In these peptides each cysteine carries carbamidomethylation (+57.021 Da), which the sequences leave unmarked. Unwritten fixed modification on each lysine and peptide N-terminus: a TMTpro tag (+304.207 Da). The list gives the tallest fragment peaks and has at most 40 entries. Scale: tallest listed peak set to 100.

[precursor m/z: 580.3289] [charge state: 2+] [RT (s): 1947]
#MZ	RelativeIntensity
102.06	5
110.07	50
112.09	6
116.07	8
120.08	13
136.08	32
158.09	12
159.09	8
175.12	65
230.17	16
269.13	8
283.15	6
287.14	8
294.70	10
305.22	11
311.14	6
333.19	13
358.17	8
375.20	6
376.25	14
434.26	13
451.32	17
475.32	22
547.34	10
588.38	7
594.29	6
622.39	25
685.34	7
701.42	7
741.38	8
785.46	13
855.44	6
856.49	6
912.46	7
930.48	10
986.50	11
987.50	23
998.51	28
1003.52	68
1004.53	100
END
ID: AVFYAER
Estimated confidence: very strong, 99%
PTMs: only the fixed ones | Error: +6.4 ppm | Share of listed intensity explained: 36% | Protein match: Neurobeachin (Nbea, Q9EPN1) | Position in protein: 2345-2351 | Taxon: Mus musculus | Measured neutral mass: 1158.643 Da | Residues whose order the peaks leave open: none
Peak labels: 102.06 (imm(E)), 112.09 (imm(R-17)), 120.08 (imm(F)), 136.08 (imm(Y)), 158.09 (y1-17), 175.12 (y1), 287.14 (y2-17), 305.22 (cleaved tag), 358.17 (y3-17), 375.20 (y3), 376.25 (b1), 475.32 (b2), 622.39 (b3), 685.34 (y5), 785.46 (b4), 856.49 (b5)

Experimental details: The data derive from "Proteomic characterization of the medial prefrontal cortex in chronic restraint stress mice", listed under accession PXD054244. The sample under study is from Mus musculus. Conditions of this sample: material: medial prefrontal cortex. The protease here was trypsin. Acquisition instrument: Orbitrap Fusion Lumos.